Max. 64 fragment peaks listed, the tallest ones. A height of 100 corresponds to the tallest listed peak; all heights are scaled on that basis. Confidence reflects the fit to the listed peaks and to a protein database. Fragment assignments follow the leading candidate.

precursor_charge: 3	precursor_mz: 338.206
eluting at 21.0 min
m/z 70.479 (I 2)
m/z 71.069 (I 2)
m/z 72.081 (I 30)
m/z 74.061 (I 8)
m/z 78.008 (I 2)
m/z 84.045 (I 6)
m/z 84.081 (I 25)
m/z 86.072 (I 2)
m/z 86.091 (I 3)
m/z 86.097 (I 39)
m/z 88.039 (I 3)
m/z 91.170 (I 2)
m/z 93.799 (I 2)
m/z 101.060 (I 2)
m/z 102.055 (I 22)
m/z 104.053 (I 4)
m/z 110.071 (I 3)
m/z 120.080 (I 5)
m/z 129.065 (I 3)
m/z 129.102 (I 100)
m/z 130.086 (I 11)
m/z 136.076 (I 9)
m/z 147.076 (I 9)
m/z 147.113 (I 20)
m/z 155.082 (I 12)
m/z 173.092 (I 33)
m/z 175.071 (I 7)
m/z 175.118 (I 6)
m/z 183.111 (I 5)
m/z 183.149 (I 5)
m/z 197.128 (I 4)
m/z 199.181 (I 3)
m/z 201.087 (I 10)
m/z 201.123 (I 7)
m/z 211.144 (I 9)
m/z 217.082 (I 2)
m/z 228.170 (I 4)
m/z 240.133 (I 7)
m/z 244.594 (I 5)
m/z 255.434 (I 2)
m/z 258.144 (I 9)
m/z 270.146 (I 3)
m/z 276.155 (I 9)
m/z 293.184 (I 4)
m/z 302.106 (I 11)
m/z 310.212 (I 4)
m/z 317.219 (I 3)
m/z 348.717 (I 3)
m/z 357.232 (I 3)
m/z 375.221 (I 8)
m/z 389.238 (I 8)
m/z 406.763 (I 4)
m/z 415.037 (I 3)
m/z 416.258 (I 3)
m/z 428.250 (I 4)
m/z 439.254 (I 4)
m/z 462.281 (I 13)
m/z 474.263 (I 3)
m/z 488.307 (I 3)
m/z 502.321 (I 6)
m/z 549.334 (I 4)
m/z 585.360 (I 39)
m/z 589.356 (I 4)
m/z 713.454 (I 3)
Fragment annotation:
m/z 147.113: y1 +K
m/z 74.061: y1(2+)
m/z 276.155: y2 +E
m/z 375.221: y3 +V
m/z 488.307: y4 +L
m/z 585.360: y5 +P
m/z 293.184: y5(2+)
m/z 713.454: y6 +K
m/z 357.232: y6(2+)
m/z 406.763: y7(2+) +V
m/z 201.087: b2 +AE
m/z 428.250: b4 +VK
m/z 129.102: y1-H2O
m/z 130.086: y1-NH3
m/z 258.144: y2-H2O
m/z 348.717: y6-NH3(2+)
m/z 462.281: y8-H2O(2+)
m/z 173.092: a2
m/z 183.149: PL-CO internal
m/z 211.144: PL internal
m/z 228.170: VK internal
m/z 310.212: PLV internal
m/z 439.254: PLVE internal
m/z 72.081: Imm-V
m/z 84.045: Imm-E-H2O
m/z 84.081: Imm-K-NH3
m/z 86.097: Imm-L/I
m/z 102.055: Imm-E
Best hit: AEVKPLVEK (99%)
Mods: none | Intensity explained: 73% | Bond coverage: 7 of 8 | Protein match: Protein NDRG1 (NDRG1, Q3SYX0) | Protein positions: 11-19 | Residues the ladder does not order: A1-E2

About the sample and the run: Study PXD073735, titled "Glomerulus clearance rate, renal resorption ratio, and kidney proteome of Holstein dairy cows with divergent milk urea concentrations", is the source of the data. Organism: Bos taurus. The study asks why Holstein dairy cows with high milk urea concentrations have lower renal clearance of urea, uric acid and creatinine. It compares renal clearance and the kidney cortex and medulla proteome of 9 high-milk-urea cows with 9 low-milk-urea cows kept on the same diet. Sample conditions: strain: German Holstein; material: kidney cortex and medulla; medium: total mixed ration, 15% crude protein. The digesting enzyme was trypsin. Spectrometer: Q Exactive HF.